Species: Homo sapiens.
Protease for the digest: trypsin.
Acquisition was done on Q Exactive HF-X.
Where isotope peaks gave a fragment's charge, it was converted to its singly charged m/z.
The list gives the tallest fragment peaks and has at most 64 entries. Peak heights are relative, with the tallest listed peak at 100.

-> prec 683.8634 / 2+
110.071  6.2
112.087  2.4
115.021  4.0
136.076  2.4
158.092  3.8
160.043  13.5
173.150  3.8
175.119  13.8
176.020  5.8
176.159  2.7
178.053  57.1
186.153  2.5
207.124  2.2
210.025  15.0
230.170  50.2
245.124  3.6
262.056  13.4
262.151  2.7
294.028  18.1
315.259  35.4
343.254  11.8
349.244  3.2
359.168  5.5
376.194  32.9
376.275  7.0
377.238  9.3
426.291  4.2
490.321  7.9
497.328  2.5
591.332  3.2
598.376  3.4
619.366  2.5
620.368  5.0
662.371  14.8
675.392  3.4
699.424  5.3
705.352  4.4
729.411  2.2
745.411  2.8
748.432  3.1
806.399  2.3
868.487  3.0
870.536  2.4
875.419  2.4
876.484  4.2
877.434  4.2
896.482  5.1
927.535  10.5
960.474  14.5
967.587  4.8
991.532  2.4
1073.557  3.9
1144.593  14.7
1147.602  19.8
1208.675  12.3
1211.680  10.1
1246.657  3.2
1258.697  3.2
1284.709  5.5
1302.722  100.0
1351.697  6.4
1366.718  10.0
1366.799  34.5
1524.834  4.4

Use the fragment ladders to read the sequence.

The 2+ precursor at m/z 683.8634 corresponds to a neutral mass of 1365.712 Da.

y ions in order from the C-terminus, measured from water plus a proton (19.018):
y1 175.119: +156.101 = R
y2 262.151: +87.032 = S
y3 376.194: +114.043 = N
y? 705.352: +329.158 = an open gap
y? 806.399: +101.047 = T
y? 877.434: +71.035 = A
Between the last y ion and the whole peptide (MH+): 489.29 = a gap that may be L/I + M(+15.99), or P + Y, after taking off the terminal +229.16 (this step gives no order)

Reading from the N-terminal end, the b series starts at a proton (1.007):
b1 343.254: +342.247 = L/I with the terminal +229.16
b? 662.371: +319.117 = an open gap
b? 991.532: +329.161 = an open gap
End of the b ladder to MH+ - H2O: 357.18 = an open gap

Given the precursor mass, the b ion at 343.254 and the y ion at 877.434 break bonds that are 147.04 apart: M(+15.99)

These singly charged ions give only part of the sequence: (+229.16)-LM(+15.99)AT[329.161]NSR. L stands for leucine or isoleucine, which have the same mass.

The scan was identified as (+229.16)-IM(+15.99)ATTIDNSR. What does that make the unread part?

TID weighs 329.159, for the gap of 329.161.
Total: 1365.713 Da calculated, 1365.712 Da from the precursor.

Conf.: almost certain
What each peak is: 230.17 whole tag, 315.26 a1, 376.19 y3, 662.37 b4, 960.47 y9-CH4SO, 175.12 y1, 343.25 b1, 927.54 b7-CH4SO, 1366.72 p, 359.17 y3-NH3, 699.42 b5-CH4SO, 705.35 y6, 426.29 b2-CH4SO, 877.43 y8, 158.09 y1-NH3, 245.12 y2-NH3, 598.38 b4-CH4SO, 745.41 b5-H2O, 262.15 y2, 497.33 b3-CH4SO, 991.53 b7, 112.09 imm(R-NH3), 806.40 y7